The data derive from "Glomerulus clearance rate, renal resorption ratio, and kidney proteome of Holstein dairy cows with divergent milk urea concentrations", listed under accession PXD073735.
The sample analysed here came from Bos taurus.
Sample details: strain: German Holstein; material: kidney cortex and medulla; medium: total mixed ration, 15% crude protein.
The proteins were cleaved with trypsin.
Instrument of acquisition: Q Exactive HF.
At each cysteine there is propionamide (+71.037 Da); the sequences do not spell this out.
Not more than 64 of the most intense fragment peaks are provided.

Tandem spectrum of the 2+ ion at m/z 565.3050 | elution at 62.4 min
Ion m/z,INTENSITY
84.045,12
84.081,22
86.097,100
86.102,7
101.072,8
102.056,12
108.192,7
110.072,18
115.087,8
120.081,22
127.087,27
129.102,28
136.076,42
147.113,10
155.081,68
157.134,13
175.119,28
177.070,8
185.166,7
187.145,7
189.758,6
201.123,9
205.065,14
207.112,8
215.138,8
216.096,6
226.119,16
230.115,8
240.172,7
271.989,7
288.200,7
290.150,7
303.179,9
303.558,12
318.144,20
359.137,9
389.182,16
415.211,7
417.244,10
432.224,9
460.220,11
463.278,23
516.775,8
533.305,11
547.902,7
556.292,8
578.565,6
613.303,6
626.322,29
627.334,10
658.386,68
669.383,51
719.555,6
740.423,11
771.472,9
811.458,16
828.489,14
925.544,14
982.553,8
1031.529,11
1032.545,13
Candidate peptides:
* M(+15.99)GPGIGAILER (confidence 0.99)
Modifications: oxidation on M1
Calculated mass: 1128.5961 Da
Share of listed intensity explained: 37%
Cleavages seen: 7 of 10
Source protein: Myelin expression factor 2 (MYEF2, A0A3Q1LY89)
Location: 487-497
Organism: Bos taurus
Observed mass: 1128.595 Da
Peak assignments: 84.045 (immonium E-H2O) | 86.097 (immonium L/I) | 102.056 (immonium E) | 175.119 (y1) | 177.070 (a2) | 205.065 (b2) | 359.137 (b4) | 417.244 (y3) | 463.278 (y9 2+) | 533.305 (parent-CH4SO 2+) | 556.292 (parent-H2O 2+) | 658.386 (y6) | 771.472 (y7) | 811.458 (y8-NH3) | 828.489 (y8) | 925.544 (y9) | 982.553 (y10)